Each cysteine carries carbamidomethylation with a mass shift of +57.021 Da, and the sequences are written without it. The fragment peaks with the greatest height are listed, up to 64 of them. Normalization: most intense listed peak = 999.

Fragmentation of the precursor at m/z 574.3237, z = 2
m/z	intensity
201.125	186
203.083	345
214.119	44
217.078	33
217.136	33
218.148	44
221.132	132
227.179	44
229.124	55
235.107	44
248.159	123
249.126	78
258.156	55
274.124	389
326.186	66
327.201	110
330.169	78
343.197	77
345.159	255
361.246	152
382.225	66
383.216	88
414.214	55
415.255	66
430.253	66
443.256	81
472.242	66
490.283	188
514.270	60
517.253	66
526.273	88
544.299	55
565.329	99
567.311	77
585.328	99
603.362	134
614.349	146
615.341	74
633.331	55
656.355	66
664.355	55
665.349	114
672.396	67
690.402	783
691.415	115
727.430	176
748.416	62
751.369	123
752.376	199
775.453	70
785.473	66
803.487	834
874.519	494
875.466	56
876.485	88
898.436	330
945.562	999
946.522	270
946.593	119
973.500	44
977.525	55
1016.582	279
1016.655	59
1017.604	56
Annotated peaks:
y2: 248.159
y3: 361.246
y4: 490.283
y5: 603.362
y6: 690.402
y7: 803.487
y8: 874.519
y9: 945.562
y10: 1016.582
b2: 203.083
b3: 274.124
b4: 345.159
y6-H2O: 672.396
y7-H2O: 785.473
AAA internal: 214.119
AAAI internal: 327.201
AAIS internal: 343.197
Sequence: MAAAISLELTK, confident
Molecular formula: C50H90N12O16S
Intensity explained: 56%
Observed mass: 1146.633 Da

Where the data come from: Organism of origin: Oncorhynchus mykiss. Conditions of this sample: material: posterior intestinal mucosa; treatment: Yersinia ruckeri biotype 2 (A7959-11) bath exposure; time: 3 days post exposure; extract: FASP tryptic digest. Enzyme used for proteolysis: trypsin. MS used: TripleTOF 5600.